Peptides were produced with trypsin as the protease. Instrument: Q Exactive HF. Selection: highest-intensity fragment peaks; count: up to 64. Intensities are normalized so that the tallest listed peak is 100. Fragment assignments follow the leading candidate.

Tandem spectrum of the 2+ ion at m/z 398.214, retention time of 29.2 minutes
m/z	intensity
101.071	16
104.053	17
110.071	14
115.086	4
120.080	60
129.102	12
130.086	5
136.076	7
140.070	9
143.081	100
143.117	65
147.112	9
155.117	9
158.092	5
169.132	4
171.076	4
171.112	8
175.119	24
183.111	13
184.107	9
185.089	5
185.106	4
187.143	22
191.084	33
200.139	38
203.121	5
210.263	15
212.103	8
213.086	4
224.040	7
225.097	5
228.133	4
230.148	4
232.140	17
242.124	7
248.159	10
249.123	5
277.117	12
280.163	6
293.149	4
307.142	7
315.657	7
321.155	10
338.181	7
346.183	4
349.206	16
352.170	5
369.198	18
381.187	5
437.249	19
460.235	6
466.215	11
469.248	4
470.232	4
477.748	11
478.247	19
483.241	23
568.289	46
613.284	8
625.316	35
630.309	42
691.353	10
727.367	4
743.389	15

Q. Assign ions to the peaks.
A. 147.11 y1 +K, 248.16 y2 +T, 349.21 y3 +T, 478.25 y4 +E, 625.32 y5 +F, 171.11 b2 +GL, 129.10 y1-H2O, 130.09 y1-NH3, 230.15 y2-H2O, 460.24 y4-H2O, 143.12 a2, 120.08 Imm-F

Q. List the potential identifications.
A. GLFETTK
Confidence: 90%
Likely also present: SMQTLFNHGR [z=3] - 175.12 y1, 232.14 y2, 369.20 y3, 483.24 y4, 630.31 y5, 743.39 y6